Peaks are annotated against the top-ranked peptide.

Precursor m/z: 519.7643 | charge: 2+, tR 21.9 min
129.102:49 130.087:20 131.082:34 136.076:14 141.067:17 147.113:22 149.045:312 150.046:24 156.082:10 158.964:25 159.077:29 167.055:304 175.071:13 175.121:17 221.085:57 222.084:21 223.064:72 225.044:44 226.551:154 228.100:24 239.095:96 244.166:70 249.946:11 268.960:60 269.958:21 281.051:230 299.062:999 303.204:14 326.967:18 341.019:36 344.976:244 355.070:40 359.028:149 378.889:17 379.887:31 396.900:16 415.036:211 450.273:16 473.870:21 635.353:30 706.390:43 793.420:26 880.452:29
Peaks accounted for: 175.12 -> y1, 793.42 -> y7, 880.45 -> y8, 159.08 -> b2, 141.07 -> b2-H2O, 228.10 -> b3-H2O, 131.08 -> a2
Proposed peptides:
1. ASSVSVDAFR | probable
Chemical formula: C44H71N13O16; Intensity explained: 5%; Bonds covered: 3 of 9; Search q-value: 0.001; Source protein: Cation/H+ exchanger transmembrane domain-containing protein (DAEQUDRAFT_814014, A0A165ML82); Protein positions: 534-543; Measured neutral mass: 1037.514 Da; Order not shown by the fragments: A1-S2, V4-F9

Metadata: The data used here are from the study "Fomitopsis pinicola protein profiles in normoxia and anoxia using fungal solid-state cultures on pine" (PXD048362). Sample from Fomitopsis pinicola. The protein sample was treated with trypsin for digestion. Source instrument: Orbitrap Exploris 480.